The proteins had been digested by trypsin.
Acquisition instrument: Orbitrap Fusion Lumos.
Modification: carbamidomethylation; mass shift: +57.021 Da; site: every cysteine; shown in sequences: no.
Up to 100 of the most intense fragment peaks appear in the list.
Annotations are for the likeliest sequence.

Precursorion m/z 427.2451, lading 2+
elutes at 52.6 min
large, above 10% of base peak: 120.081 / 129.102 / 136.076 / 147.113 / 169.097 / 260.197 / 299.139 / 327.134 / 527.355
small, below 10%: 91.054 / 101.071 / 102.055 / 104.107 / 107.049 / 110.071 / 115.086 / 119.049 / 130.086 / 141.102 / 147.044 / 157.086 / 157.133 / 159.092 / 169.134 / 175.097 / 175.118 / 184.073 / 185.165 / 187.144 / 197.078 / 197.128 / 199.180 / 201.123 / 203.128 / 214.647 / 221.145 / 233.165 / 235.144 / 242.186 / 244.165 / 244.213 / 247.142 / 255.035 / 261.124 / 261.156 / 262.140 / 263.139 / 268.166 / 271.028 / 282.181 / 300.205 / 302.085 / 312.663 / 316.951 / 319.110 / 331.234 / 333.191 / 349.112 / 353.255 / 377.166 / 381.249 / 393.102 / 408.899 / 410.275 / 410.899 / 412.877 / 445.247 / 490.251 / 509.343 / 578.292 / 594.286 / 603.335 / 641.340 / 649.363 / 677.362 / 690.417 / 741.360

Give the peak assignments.
y1 +K 147.113, y2 +L 260.197, y3 +A 331.234, y4++ +P 214.647, y5 +V 527.355, y6 +Y 690.417, b2 +YY 327.134, y1-H2O 129.102, y1-NH3 130.086, y2-H2O 242.186, y4-H2O 410.275, a2 299.139, internal PA-CO 141.102, internal PA 169.097, internal VP-CO 169.134, internal VP 197.128, internal YV-CO 235.144, internal YV 263.139, internal VPA 268.166, internal PAL 282.181, internal VPAL 381.249, immonium Y 136.076

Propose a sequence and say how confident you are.
YYVPALK, almost certain, 99%

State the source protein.
Putative transcription enhancer protein (EHI_140650, C4M3N7), residues 930 to 936.

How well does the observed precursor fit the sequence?
From the calculated m/z, 427.2445, an error of +1.3 ppm follows.

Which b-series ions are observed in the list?
b2.